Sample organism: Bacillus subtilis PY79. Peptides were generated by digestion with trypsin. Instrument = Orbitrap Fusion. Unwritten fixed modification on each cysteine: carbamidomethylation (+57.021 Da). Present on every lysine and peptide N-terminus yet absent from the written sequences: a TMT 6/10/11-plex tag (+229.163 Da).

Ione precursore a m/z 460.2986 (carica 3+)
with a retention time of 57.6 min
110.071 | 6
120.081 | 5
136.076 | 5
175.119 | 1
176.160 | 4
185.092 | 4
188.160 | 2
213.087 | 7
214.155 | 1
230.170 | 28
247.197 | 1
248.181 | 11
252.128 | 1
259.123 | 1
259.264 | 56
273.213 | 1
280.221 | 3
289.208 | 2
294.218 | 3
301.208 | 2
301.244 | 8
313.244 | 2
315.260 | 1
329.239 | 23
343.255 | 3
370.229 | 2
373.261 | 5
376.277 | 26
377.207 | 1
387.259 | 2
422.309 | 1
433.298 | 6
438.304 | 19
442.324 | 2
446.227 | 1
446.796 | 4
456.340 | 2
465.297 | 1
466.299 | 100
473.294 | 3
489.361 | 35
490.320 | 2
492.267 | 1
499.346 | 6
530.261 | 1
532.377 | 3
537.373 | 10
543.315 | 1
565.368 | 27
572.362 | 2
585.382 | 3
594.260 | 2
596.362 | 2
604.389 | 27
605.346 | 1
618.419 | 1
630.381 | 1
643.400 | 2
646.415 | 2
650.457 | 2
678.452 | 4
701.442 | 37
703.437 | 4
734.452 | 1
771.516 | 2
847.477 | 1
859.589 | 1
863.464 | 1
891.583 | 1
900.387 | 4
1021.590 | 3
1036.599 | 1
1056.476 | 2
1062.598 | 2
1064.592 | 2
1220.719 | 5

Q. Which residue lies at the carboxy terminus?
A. Lysine, i.e. K.

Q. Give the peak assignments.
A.
376.277	y1 +K
489.361	y2 +L
604.389	y3 +D
701.442	y4 +P
329.239	b1 +V
466.299	b2 +H
565.368	b3 +V
678.452	b4 +L
301.244	a1
438.304	a2
537.373	a3
650.457	a4
185.092	internal PD-CO
213.087	internal PD
110.071	H immonium
230.170	cleaved tag

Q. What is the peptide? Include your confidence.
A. VHVLPDLK
Confidence: firm, 99%

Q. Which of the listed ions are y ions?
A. y1, y2, y3 and y4.

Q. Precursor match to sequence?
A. The mass error is -0.7 ppm, as the calculated m/z is 460.2989.

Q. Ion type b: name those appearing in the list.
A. b1, b2, b3 and b4.

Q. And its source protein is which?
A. SpoIVB peptidase (spoIVB, P17896), residues 98 to 105.